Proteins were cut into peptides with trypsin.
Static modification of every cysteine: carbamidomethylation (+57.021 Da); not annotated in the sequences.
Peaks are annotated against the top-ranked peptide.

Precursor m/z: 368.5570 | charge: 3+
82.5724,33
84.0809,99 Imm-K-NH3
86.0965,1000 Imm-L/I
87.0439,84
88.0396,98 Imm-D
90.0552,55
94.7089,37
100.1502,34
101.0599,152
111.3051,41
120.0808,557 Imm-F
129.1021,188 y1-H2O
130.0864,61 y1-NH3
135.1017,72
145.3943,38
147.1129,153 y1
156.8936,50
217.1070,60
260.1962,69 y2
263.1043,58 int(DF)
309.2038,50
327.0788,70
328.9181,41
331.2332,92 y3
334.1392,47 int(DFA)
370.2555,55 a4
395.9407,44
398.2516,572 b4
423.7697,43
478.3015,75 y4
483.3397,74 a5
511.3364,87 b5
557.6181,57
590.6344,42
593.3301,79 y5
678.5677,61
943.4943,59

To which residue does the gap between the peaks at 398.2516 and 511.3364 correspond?
The two peaks differ by 113.0848; this matches leucine or isoleucine (L/I), residue mass 113.0841.

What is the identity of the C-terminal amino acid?
Lysine, written K.

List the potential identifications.
#1 RIAGLDFALK (confidence 99%)

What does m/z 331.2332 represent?
The annotation at m/z 331.2332 is y3, which stands for the last 3 residues (ALK), charge 1+.

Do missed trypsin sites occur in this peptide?
Cleavage did not occur after R1; the total is 1.

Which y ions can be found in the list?
y1, y2, y3, y4 and y5.